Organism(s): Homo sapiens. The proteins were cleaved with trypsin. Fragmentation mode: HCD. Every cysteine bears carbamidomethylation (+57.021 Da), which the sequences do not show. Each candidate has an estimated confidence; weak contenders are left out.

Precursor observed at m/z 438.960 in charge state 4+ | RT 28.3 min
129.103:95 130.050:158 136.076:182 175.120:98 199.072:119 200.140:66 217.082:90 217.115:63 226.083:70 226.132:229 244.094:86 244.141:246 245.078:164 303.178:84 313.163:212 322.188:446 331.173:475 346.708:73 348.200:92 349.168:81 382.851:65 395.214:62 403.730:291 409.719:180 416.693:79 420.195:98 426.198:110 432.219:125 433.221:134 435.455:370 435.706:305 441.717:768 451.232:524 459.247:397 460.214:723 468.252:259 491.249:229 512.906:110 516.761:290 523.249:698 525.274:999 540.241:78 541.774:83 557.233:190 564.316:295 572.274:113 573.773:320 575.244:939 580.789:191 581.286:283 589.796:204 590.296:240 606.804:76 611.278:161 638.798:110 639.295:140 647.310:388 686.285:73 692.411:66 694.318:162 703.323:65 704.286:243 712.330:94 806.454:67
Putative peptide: RSSEDENENKIEFR
Conf.: 99%
Modified residues: none; Molecular formula: C71H113N23O29; Cleavages seen: 12 of 13; From protein: BTB/POZ domain-containing protein KCTD3 (KCTD3, Q9Y597); Organism: Homo sapiens; Measured neutral mass: 1751.811 Da; Stretches of unproven order: R1-S2
Peak labels:
129.103 95 ?
130.050 158 ?
136.076 182 ?
175.120 98 y1
199.072 119 int SE-H2O
200.140 66 ?
217.082 90 int SE
217.115 63 y3-H2O++
226.083 70 int EN-H2O
226.132 229 b2-H2O
244.094 86 int EN
244.141 246 b2
245.078 164 int ED
303.178 84 a3
313.163 212 b3-H2O
322.188 446 y2
331.173 475 b3
346.708 73 y5++
348.200 92 ?
349.168 81 ?
382.851 65 ?
395.214 62 y6-NH3++
403.730 291 y6++
409.719 180 ?
416.693 79 ?
420.195 98 ?
426.198 110 ?
432.219 125 a4
433.221 134 y3-H2O
435.455 370 ?
435.706 305 ?
441.717 768 ?
451.232 524 y3
459.247 397 y7-H2O++
460.214 723 b4
468.252 259 y7++
491.249 229 ?
512.906 110 ?
516.761 290 y8-NH3++
523.249 698 ?
525.274 999 y8++
540.241 78 ?
541.774 83 ?
557.233 190 b5-H2O
564.316 295 y4
572.274 113 ?
573.773 320 ?
575.244 939 b5
580.789 191 y9-H2O++
581.286 283 y9-NH3++
589.796 204 y9++
590.296 240 y9++ isotope
606.804 76 ?
611.278 161 ?
638.798 110 y10-NH3++
639.295 140 y10-NH3++ isotope
647.310 388 y10++
686.285 73 ?
692.411 66 y5
694.318 162 ?
703.323 65 y11-NH3++
704.286 243 b6
712.330 94 ?
806.454 67 y6